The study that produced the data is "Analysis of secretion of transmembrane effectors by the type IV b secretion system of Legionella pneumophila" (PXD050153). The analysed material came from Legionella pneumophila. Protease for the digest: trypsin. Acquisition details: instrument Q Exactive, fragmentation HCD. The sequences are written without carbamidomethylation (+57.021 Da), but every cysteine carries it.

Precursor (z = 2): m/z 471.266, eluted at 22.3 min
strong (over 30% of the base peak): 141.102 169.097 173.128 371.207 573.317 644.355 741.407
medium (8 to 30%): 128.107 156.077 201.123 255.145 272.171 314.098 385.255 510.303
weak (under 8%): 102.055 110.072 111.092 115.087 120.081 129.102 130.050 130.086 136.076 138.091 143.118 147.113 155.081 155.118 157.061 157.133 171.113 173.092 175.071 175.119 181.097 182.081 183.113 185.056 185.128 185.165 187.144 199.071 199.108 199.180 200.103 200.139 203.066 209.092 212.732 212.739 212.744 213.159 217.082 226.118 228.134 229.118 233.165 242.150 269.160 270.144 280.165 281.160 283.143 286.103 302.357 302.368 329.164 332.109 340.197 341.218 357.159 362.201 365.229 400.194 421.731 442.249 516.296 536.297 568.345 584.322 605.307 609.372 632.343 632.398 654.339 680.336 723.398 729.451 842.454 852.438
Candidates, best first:
- VTPAGMIPR 99%
Elemental formula: C41H72N12O11S
Matched intensity: 72%
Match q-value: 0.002
Neutral mass: 940.517 Da
Annotation: 141.102 int(PA-CO) | 169.097 int(PA) | 171.113 int(TP-CO) | 173.128 a2 | 175.119 y1 | 181.097 int(TP-H2O) | 183.113 b2-H2O | 199.108 int(TP) | 201.123 b2 | 226.118 int(PAG) | 255.145 y2-NH3 | 270.144 int(TPA) | 272.171 y2 | 280.165 b3-H2O | 357.159 int(PAGM) | 371.207 y7++ | 385.255 y3 | 421.731 y8++ | 516.296 y4 | 573.317 y5 | 644.355 y6 | 741.407 y7 | 842.454 y8